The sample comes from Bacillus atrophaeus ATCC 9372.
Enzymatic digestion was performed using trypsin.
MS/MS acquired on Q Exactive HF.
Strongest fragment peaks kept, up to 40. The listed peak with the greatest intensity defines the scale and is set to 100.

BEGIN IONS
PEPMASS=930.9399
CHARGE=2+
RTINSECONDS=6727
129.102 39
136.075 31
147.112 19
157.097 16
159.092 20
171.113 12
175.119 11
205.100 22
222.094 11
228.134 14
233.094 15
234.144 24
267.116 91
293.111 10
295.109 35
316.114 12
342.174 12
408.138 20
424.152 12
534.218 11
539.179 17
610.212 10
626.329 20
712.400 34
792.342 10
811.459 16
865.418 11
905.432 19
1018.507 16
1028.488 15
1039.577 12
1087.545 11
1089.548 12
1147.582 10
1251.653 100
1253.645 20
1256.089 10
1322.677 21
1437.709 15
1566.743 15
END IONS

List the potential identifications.
MYEDAPDDIVHDLLSK
Conf.: 99%

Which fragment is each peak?
129.10 is y1-H2O, 136.08 is immonium Y, 147.11 is y1, 234.14 is y2, 267.12 is a2, 293.11 is internal-YE, 295.11 is b2, 316.11 is internal-EDA, 408.14 is internal-YED, 424.15 is b3, 539.18 is b4, 610.21 is b5, 626.33 is y11²⁺, 712.40 is y6, 811.46 is y7, 865.42 is y15²⁺, 1039.58 is y9, 1251.65 is y11, 1322.68 is y12, 1437.71 is y13, 1566.74 is y14

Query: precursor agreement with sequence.
theoretical_mz=930.9378; error=+2.2 ppm.

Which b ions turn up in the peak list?
b2, b3, b4 and b5.

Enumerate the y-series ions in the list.
y1, y2, y6, y7, y9, y11, y12, y13, y14 and y15.

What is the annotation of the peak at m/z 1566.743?
At m/z 1566.743: y14, corresponding to the last 14 residues (EDAPDDIVHDLLSK), charge 1+.